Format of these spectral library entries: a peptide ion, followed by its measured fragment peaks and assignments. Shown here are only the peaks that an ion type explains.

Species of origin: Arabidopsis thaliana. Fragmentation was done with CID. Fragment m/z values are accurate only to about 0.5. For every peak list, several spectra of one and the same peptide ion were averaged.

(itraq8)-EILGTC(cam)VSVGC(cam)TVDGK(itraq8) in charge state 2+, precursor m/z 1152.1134
(1795.88 10000) "b14"; (508.41 9790) "y2"; (1796.84 6079) "b14 13C"; (1040.59 4150) "y7"; (1077.63 3525) "b7"; (660.53 3230) "b3"; (1644.79 3044) "y13 13C"; (1643.83 2883) "y13";
(1226.71 2861) "y9"; (434.31 2595) "b1"; (547.39 2583) "b2"; (1756.85 2488) "y14"; (1041.72 2273) "y7 13C"; (1869.90 2075) "y15"; (1263.60 2043) "b9"; (1078.69 1859) "b7 13C";
(1485.74 1759) "y11"; (978.41 1506) "b6"; (1757.90 1500) "y14 13C"; (1139.60 1488) "y8"; (1227.69 1318) "y9 13C"; (1778.94 1112) "b14-NH3"; (1325.75 1108) "y10"; (823.58 1088) "y5";
(1320.72 1088) "b10"; (623.47 1015) "y3"; (1870.91 1004) "y15 13C"; (661.52 976) "b3 13C"
Conf.: confident

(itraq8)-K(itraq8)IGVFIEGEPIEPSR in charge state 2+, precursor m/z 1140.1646
(698.51 10000) "y6"; (1429.76 7249) "y13"; (1543.86 6960) "y14 13C"; (1542.95 6069) "y14"; (737.52 6012) "b1"; (884.46 5585) "y8"; (1395.96 5185) "b7"; (699.52 4230) "y6 13C";
(885.44 3524) "y8 13C"; (1430.76 3390) "y13 13C"; (1273.74 3248) "y11"; (1583.03 3104) "b9 13C"; (1582.05 3037) "b9"; (850.62 2996) "b2"; (1006.71 2965) "b4"; (1921.25 2563) "b12";
(1013.62 2433) "y9"; (1922.35 2400) "b12 13C"
Conf.: confident